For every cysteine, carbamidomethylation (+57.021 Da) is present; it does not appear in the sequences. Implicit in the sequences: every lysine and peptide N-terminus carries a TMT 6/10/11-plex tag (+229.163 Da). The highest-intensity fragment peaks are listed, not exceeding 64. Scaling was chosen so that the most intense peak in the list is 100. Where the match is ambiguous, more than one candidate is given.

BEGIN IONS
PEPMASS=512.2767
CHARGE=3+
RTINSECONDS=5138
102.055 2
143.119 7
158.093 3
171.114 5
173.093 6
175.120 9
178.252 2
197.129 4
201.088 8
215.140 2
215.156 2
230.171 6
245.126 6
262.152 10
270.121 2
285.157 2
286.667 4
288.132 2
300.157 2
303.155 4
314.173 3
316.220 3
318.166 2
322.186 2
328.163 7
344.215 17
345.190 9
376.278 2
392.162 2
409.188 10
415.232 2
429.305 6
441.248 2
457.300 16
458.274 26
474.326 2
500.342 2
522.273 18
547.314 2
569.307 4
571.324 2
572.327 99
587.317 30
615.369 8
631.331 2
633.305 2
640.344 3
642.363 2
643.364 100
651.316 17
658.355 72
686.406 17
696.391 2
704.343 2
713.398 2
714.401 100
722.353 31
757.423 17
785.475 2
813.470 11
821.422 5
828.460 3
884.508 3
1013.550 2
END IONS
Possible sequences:
- NIDAAVAEIM(ox)SR (prob. 99%)
Error: +3.8 ppm; Backbone bonds with an ion: 11 of 11; From protein: Carbon monoxide dehydrogenase (Dhaf_3792, B8FRP8); Position in protein: 185-196; Protein's organism: Desulfitobacterium hafniense; Precursor neutral mass: 1533.808 Da; Termini: one end was not made by the enzyme; Order not fixed by the main ion series: none
Ions assigned: 102.055 = Imm-E; 143.119 = int AV-CO; 158.093 = y1-NH3; 171.114 = int AV; 173.093 = int AE-CO; 175.120 = y1; 201.088 = int AE; 230.171 = intact tag; 245.126 = y2-NH3; 262.152 = y2; 300.157 = int IDA; 314.173 = int AEI; 316.220 = a1; 344.215 = b1; 345.190 = y3-CH4SO; 392.162 = y3-NH3; 409.188 = y3; 429.305 = a2; 457.300 = b2; 458.274 = y4-CH4SO; 522.273 = y4; 572.327 = b3; 587.317 = y5-CH4SO; 615.369 = a4; 633.305 = y5-H2O; 643.364 = b4; 651.316 = y5; 658.355 = y6-CH4SO; 686.406 = a5; 696.391 = b5-H2O; 704.343 = y6-H2O; 714.401 = b5; 722.353 = y6; 757.423 = y7-CH4SO; 785.475 = a6; 813.470 = b6; 821.422 = y7; 828.460 = y8-CH4SO; 884.508 = b7; 1013.550 = b8

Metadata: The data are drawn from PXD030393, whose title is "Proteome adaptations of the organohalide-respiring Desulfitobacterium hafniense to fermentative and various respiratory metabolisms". Species of origin: Desulfitobacterium hafniense DCB-2. Sample details: strain: DCB-2; material: cells; extract: OFF-Gel peptide fraction; fraction: 01. Digest: trypsin. Measured on Orbitrap Fusion Lumos (HCD).